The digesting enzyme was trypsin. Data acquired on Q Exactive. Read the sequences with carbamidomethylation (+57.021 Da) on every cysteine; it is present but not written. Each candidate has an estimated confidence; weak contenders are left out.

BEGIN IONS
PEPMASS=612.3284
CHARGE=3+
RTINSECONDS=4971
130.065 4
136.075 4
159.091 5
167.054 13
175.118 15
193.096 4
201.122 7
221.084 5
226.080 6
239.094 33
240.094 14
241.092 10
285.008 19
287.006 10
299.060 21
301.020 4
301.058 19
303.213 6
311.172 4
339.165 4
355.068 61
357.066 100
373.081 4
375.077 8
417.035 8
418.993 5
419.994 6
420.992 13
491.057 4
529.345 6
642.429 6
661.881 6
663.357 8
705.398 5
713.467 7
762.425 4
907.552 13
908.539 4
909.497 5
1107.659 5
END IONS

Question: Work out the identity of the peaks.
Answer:
- 175.12: y1 +R
- 529.35: y5
- 642.43: y6 +L
- 713.47: y7 +A
- 907.55: y9 +GH
- 1107.66: y11 +SL
- 661.88: y13^2 +SQ
- 705.40: y14^2 +S
- 226.08: b2 +[-17.0265]-QN
- 339.17: b3 +L
- 311.17: a3

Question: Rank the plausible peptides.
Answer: [-17.0265]-QNLSSSQSLGHALGLALR
ID confidence: confident
Not ruled out: none close

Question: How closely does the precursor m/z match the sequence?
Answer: The m/z calculates to 612.3305, so the error is -3.5 ppm.

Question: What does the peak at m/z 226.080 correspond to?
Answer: m/z 226.080 is due to b2, that is, the first 2 residues (QN), charge 1+.